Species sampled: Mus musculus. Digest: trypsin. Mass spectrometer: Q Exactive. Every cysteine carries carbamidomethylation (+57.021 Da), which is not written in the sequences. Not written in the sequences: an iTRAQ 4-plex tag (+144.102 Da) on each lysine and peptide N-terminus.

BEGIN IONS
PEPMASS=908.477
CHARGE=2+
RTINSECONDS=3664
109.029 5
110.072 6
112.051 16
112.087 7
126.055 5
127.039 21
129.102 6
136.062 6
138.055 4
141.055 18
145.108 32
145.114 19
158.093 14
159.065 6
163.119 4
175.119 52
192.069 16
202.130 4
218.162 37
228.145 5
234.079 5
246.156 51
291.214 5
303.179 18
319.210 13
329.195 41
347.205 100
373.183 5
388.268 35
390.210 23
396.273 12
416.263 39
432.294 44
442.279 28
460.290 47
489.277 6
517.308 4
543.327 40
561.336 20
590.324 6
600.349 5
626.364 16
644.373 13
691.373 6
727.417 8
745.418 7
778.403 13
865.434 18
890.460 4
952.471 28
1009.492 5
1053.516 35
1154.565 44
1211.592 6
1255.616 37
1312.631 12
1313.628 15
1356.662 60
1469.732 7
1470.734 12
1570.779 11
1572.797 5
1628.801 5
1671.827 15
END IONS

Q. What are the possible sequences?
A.
* TTITTTTSSSTTVGSAR (almost certain, 99%)

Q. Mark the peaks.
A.
immonium R-17 112.087
whole tag 145.108
y1-17 158.093
y1 175.119
a1 218.162
y2-18 228.145
b1 246.156
a2 319.210
b2-18 329.195
b2 347.205
y4-17 373.183
y4 390.210
a3 432.294
b3-18 442.279
b3 460.290
y5 489.277
b4-18 543.327
b4 561.336
y6 590.324
b5-18 644.373
y7 691.373
b6-18 745.418
y8 778.403
y9 865.434
y10 952.471
y11 1053.516
y12 1154.565
y13 1255.616
y14 1356.662
y15 1469.732
y15 13C 1470.734
b15 1570.779

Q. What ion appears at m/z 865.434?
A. At m/z 865.434: y9, corresponding to the last 9 residues (SSTTVGSAR), charge 1+.

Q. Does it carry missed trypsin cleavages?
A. Missed cleavages: none.

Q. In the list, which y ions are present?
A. y1, y4, y5, y6, y7, y8, y9, y10, y11, y12, y13, y14 and y15.